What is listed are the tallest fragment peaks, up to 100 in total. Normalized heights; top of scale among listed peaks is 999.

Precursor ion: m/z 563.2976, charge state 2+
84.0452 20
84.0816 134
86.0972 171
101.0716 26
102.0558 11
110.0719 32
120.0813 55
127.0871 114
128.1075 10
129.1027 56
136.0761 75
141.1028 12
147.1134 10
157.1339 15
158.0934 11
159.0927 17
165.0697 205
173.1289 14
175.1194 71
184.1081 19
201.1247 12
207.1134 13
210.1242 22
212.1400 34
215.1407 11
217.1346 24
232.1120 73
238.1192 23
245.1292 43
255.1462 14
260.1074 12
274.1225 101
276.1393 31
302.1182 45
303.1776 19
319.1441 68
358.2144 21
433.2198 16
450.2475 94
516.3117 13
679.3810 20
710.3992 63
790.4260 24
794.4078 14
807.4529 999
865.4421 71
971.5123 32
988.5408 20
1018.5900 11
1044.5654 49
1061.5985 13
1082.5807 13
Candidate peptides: {"M(ox)K(carb)PFIFGAR": "moderate, 80%", "(carb)-M(ox)KPFIFGAR": "very low, 10%"}
Too few site-determining ions to place the modification firmly.
From protein: Small ribosomal subunit protein uS2 (rpsB, A0A176X538)
Protein's organism: Enterobacter cloacae
Interpreted peaks for the leading candidate:
807.45: y7
86.10: immonium L/I
450.25: y4
175.12: y1
319.14: b2
710.40: y6
120.08: immonium F
302.12: b2-NH3
245.13: int(PF)
217.13: int(PF-CO)
790.43: y7-NH3
358.21: int(PFI)
303.18: y3
433.22: y4-NH3
255.15: b2-CH4SO
158.09: y1-NH3

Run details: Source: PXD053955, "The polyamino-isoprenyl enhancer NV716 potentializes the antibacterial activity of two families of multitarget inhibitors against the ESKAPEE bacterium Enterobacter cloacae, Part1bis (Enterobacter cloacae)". Sample species: Enterobacter cloacae. The study tests whether the membrane-permeabilizing enhancer NV716 lets oxadiazolone (OX) and cyclipostin/cyclophostin (CyC) inhibitors act on Enterobacter cloacae. It identifies their protein targets by click-chemistry activity-based protein profiling. Cultures were treated with alkyne probes iBPyneOX or CyC32yne plus NV716, or DMSO plus NV716 as the control. Biotin-clicked proteins were enriched on streptavidin and compared by label-free quantification. Sample conditions: strain: ATCC 23355; material: cell lysate; extract: streptavidin enrichment of click-labelled proteins. Digestion was done with trypsin. Instrument: Q Exactive Plus. The software merged each recognised isotope cluster into one peak at charge 1.